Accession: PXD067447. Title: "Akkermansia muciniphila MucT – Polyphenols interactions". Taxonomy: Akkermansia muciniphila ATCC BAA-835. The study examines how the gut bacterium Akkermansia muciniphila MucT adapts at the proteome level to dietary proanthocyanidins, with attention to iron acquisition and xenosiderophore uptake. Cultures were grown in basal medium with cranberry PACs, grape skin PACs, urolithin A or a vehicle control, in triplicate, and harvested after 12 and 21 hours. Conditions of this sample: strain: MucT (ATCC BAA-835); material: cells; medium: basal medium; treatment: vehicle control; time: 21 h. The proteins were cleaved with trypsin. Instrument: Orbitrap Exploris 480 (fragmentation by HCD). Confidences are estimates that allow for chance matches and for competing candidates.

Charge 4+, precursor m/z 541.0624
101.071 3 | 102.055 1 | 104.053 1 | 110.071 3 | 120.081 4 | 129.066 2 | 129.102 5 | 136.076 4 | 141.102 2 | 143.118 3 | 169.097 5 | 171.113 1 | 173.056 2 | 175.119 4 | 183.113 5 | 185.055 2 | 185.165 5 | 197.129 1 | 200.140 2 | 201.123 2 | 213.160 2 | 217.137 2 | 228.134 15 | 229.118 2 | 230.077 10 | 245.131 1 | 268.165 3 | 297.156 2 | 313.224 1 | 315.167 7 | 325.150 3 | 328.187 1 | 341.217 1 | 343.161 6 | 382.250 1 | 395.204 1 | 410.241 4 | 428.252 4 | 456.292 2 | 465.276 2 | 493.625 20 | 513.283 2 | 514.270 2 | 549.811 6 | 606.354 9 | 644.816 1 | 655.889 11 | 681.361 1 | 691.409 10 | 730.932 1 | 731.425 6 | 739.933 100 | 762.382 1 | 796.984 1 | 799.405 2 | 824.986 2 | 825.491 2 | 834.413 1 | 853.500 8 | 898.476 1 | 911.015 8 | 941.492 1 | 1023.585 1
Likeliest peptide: GAVLDGGIPAVLTFRTHPLAR (confidence 0.99)
Calculated monoisotopic mass: 2160.2168 Da; Mass error: +1.7 ppm; Explained intensity: 81%; Bonds covered: 12 of 20; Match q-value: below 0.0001; From protein: Riboflavin biosynthesis protein (Amuc_0748, B2UQ49); Location: 41-61; Order taken from the database: G1-A2, G7-I8, T13-H17, P18-A20
Ions assigned:
739.933	y13^2
493.625	y13^3
228.134	b3
655.889	y11^2
230.077	internal DGG
691.409	y12^2
606.354	y10^2
853.500	y16^2
911.015	y17^2
343.161	internal LDGG
731.425	y13-NH3^2
549.811	y9^2
185.165	internal VL-CO
169.097	internal PA
120.081	imm(F)
175.119	y1
101.071	a2
268.165	internal GIP
143.118	internal AV-CO
110.071	imm(H)
213.160	internal VL
825.491	y15^2 isotope
201.123	internal LD-CO
129.066	b2
141.102	internal PA-CO
200.140	a3
456.292	y4
229.118	internal LD
824.986	y15^2
173.056	internal DG
730.932	y13-H2O^2
341.217	b4
171.113	internal AV
328.187	internal VLD
313.224	a4